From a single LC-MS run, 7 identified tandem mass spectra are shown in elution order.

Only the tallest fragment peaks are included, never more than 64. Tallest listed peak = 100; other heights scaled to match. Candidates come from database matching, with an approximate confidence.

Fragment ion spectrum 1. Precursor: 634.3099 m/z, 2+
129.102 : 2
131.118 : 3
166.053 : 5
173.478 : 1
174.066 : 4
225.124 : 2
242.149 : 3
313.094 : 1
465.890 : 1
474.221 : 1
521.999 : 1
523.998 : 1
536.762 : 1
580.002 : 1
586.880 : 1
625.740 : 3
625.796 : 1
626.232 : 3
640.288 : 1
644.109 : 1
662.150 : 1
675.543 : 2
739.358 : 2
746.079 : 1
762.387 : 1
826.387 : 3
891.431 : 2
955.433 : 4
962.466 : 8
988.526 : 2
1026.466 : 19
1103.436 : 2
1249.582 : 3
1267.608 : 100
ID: LQAESVRGFNM(+15.99) (0.99)
Modifications: oxidation on M11
Fragment assignments: 1267.608 = precursor+, 1026.466 = y9+, 962.466 = y9-CH4SO+, 166.053 = y1+, 955.433 = y8+, 242.149 = b2+, 826.387 = y7+, 891.431 = y8-CH4SO+, 739.358 = y6+, 225.124 = b2-NH3+, 988.526 = b9+, 762.387 = y7-CH4SO+, 640.288 = y5+, 625.796 = precursor-NH3++

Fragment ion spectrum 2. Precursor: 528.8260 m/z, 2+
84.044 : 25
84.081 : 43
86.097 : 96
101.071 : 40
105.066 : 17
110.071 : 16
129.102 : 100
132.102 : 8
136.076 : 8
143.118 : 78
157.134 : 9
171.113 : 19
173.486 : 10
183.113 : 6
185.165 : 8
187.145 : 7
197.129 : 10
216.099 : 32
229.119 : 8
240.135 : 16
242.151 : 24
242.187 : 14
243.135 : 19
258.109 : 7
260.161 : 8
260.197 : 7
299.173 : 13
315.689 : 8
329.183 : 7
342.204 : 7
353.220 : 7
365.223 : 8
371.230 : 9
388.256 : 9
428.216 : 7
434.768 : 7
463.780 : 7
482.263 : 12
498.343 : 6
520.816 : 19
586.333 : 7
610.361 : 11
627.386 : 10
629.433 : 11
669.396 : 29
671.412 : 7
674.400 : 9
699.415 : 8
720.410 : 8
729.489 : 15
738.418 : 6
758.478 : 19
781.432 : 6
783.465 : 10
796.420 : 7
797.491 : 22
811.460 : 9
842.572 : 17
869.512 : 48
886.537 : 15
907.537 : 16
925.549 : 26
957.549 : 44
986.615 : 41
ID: GLQEKLKQL (0.99)
Modifications: none
Fragment assignments: 86.097 = immonium L/I, 143.118 = a2+, 869.512 = y7-NH3+, 84.081 = immonium K-NH3, 101.071 = immonium Q, 669.396 = b6+, 925.549 = b8+, 84.044 = immonium E-H2O, 242.151 = y2-H2O+, 797.491 = b7+, 171.113 = b2+, 758.478 = y6+, 243.135 = y2-NH3+, 907.537 = b8-H2O+, 886.537 = y7+, 299.173 = b3+, 629.433 = y5+, 371.230 = y3-NH3+, 388.256 = y3+, 260.161 = y2+, 132.102 = y1+, 428.216 = b4+, 434.768 = y7-H2O++, 498.343 = int. KLKQ

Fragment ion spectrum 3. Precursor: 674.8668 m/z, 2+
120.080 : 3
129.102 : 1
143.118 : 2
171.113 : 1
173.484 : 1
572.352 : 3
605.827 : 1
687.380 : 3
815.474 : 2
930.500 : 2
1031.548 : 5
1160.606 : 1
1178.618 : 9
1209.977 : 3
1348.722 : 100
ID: AVFTDKDANVRL (0.99)
Modifications: none
Fragment assignments: 1348.722 = precursor+, 1178.618 = y10+, 1031.548 = y9+, 687.380 = y6+, 572.352 = y5+, 120.080 = immonium F, 930.500 = y8+, 815.474 = y7+, 143.118 = a2+, 1160.606 = y10-H2O+, 171.113 = b2+

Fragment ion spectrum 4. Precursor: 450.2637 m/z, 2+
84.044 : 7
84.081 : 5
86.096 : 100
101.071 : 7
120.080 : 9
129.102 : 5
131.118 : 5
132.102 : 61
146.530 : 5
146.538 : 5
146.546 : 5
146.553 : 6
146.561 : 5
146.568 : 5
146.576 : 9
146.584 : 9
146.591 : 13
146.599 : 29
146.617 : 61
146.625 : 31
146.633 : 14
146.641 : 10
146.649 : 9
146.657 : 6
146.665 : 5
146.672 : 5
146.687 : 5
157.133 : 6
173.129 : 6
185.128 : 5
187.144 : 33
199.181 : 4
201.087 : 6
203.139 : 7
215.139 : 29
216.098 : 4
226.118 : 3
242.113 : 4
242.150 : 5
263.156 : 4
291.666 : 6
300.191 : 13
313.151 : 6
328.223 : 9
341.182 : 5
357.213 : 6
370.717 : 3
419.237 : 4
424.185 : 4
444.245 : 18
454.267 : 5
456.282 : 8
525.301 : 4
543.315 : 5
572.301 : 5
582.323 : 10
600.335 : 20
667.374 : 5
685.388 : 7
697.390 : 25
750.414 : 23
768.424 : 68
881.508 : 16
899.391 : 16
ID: TLIQSGPAL (0.99)
Modifications: none
Fragment assignments: 86.096 = immonium L/I, 768.424 = b8+, 132.102 = y1+, 187.144 = a2+, 215.139 = b2+, 697.390 = b7+, 750.414 = b8-H2O+, 600.335 = b6+, 444.245 = y5+, 300.191 = y3+, 582.323 = b6-H2O+, 328.223 = b3+, 456.282 = b4+, 101.071 = immonium Q, 203.139 = y2+, 685.388 = y7+, 84.044 = immonium Q-NH3, 357.213 = y4+, 313.151 = int. SGPA, 185.128 = y2-H2O+, 242.150 = int. IQ, 543.315 = b5+, 572.301 = y6+, 667.374 = y7-H2O+, 242.113 = int. SGP, 216.098 = int. QS, 525.301 = b5-H2O+, 226.118 = int. GPA

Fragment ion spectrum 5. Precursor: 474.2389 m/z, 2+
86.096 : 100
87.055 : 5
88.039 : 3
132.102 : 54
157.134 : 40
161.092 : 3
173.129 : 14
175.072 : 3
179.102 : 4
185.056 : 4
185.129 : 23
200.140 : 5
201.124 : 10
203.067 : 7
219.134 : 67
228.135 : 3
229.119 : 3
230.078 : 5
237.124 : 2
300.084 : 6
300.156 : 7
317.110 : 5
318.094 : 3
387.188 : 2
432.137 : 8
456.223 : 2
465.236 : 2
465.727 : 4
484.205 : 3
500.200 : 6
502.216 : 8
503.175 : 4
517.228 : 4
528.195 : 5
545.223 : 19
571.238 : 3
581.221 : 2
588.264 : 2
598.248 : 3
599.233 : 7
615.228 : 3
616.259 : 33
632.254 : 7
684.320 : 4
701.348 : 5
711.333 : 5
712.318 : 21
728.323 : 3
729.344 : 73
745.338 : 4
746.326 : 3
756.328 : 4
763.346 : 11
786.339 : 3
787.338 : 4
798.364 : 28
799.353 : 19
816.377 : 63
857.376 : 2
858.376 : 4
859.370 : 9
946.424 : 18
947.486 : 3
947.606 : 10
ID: ALDSDNISL (0.99)
Modifications: none
Fragment assignments: 86.096 = immonium L/I, 729.344 = b7+, 219.134 = y2+, 816.377 = b8+, 132.102 = y1+, 157.134 = a2+, 616.259 = b6+, 798.364 = b8-H2O+, 185.129 = b2+, 712.318 = b7-NH3+, 799.353 = b8-NH3+, 763.346 = y7+, 201.124 = y2-H2O+, 432.137 = int. DSDN, 502.216 = b5+, 599.233 = b6-NH3+, 203.067 = int. DS, 300.156 = b3+, 300.084 = int. DSD-H2O, 701.348 = a7+, 230.078 = int. DN, 317.110 = int. SDN, 87.055 = immonium N, 711.333 = b7-H2O+, 200.140 = int. NI-CO, 185.056 = int. DS-H2O, 745.338 = y7-H2O+, 465.727 = precursor-NH3++, 175.072 = int. DS-CO, 228.135 = int. NI, 598.248 = b6-H2O+, 229.119 = int. LD, 484.205 = b5-H2O+, 318.094 = int. DSD, 746.326 = y7-NH3+, 88.039 = immonium D, 465.236 = precursor-H2O++, 387.188 = b4+, 588.264 = a6+

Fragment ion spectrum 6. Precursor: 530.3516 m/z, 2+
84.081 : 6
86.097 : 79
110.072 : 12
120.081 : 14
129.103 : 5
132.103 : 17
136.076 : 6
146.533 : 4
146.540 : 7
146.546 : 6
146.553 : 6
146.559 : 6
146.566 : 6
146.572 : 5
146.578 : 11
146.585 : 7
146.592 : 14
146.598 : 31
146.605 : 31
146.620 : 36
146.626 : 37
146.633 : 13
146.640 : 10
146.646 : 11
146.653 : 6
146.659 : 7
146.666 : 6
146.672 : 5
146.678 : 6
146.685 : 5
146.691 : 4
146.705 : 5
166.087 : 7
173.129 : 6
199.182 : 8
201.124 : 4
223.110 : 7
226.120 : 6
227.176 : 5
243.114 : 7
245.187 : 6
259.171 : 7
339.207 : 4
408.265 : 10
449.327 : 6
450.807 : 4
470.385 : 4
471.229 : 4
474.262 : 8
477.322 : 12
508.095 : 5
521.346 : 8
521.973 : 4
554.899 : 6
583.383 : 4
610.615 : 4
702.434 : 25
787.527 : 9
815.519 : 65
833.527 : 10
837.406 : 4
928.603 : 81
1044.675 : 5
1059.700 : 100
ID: ILLHPQLLL (0.98)
Modifications: none
Fragment assignments: 1059.700 = precursor+, 928.603 = b8+, 86.097 = immonium L/I, 815.519 = b7+, 702.434 = b6+, 132.103 = y1+, 477.322 = b4+, 110.072 = immonium H, 833.527 = y7+, 408.265 = b7++, 787.527 = a7+, 521.346 = precursor-H2O++, 199.182 = a2+, 449.327 = a4+, 245.187 = y2+, 227.176 = b2+, 339.207 = int. PQL, 583.383 = y5+

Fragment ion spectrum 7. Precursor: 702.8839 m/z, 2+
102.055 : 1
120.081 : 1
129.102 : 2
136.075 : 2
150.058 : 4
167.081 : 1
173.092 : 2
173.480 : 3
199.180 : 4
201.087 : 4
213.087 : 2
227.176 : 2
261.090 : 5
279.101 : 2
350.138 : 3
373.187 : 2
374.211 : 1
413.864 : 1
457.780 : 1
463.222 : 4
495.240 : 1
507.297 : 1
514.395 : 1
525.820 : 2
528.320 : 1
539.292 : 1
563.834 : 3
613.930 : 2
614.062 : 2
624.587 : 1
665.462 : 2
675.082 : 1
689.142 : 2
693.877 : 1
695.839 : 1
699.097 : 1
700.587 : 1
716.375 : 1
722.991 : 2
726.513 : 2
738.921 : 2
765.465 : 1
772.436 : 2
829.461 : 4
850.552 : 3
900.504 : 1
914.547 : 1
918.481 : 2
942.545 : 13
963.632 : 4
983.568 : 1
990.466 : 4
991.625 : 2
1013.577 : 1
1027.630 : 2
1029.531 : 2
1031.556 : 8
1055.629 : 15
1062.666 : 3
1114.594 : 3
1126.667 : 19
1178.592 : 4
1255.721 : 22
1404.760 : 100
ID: LLM(+15.99)IERGILAEM (0.99)
Modifications: oxidation on M3
Fragment assignments: 1404.760 = precursor+, 1126.667 = b10+, 1055.629 = b9+, 942.545 = b8+, 1031.556 = y9+, 261.090 = y2-H2O+, 199.180 = a2+, 463.222 = y4+, 150.058 = y1+, 829.461 = b7+, 1178.592 = y10+, 201.087 = int. AE, 563.834 = b10++, 350.138 = y3+, 1114.594 = y10-CH4SO+, 1062.666 = b10-CH4SO+, 279.101 = y2+, 227.176 = b2+, 918.481 = y8+, 1027.630 = a9+, 173.092 = int. AE-CO, 772.436 = b6+, 991.625 = b9-CH4SO+, 374.211 = b3+, 765.465 = b7-CH4SO+, 528.320 = b9++, 914.547 = a8+, 102.055 = immonium E, 693.877 = precursor-H2O++

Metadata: The material is from Homo sapiens. The study characterises the HLA class I immunopeptidome of an Ewing sarcoma cell line expressing HLA-A*02:01 to find presented epitopes of the tumour-associated antigen LOXHD1. Cells were analysed before and after interferon gamma exposure, and the eluted peptides were fractionated into pools before LC-MS. The sample: run type: fraction series; strain: SK-N-MC expressing HLA-A*02:01; material: cells; health: Ewing sarcoma; treatment: untreated; extract: HLA class I peptides (bb7.2 immunoprecipitation); fraction: 9. No protease was used to prepare these peptides. Instrument used: Orbitrap Fusion.